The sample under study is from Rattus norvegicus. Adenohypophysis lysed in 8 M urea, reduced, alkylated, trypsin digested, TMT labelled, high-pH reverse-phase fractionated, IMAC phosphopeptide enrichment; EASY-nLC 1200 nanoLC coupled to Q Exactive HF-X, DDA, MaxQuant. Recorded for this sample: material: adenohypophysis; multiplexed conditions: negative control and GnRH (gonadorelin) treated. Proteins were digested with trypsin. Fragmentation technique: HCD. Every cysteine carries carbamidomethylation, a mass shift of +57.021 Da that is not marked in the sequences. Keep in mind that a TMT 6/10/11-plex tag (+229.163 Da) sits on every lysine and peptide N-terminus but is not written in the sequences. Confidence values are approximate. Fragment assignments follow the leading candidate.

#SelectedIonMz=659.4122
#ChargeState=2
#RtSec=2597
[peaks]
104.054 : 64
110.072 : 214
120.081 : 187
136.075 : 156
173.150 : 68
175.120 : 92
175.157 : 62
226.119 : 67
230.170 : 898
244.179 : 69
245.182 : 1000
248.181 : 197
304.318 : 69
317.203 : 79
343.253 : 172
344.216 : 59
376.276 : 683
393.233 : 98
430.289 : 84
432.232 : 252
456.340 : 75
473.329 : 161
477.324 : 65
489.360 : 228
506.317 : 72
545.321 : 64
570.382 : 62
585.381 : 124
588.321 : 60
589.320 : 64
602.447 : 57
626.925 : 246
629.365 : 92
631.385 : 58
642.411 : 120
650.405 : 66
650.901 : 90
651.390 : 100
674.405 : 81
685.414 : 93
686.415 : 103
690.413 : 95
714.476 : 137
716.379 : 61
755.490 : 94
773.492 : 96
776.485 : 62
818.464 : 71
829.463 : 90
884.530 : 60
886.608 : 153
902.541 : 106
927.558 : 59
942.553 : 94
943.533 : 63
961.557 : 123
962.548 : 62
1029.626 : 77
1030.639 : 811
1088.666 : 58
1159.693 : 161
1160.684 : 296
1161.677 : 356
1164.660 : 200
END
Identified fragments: 230.17 (tag ion) | 317.20 (b1+) | 376.28 (y1+) | 432.23 (b2+) | 489.36 (y2+) | 545.32 (b3+) | 602.45 (y3+) | 650.41 (precursor-H2O++) | 650.90 (precursor-NH3++) | 716.38 (b5+) | 829.46 (b6+) | 886.61 (y6+) | 942.55 (b7+)
Possible identities:
1. SDLGNLLK, 99%
Elemental formula: C53[13C]8H106N12[15N]2O17
Explained intensity: 28%
Bond coverage: 6 of 7
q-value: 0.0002
Protein: UDP-N-acetylglucosamine--peptide N-acetylglucosaminyltransferase 110 kDa subunit (Ogt, P56558)
Protein's organism: Rattus norvegicus
Observed mass: 1316.810 Da
Stretches of unproven order: G4-N5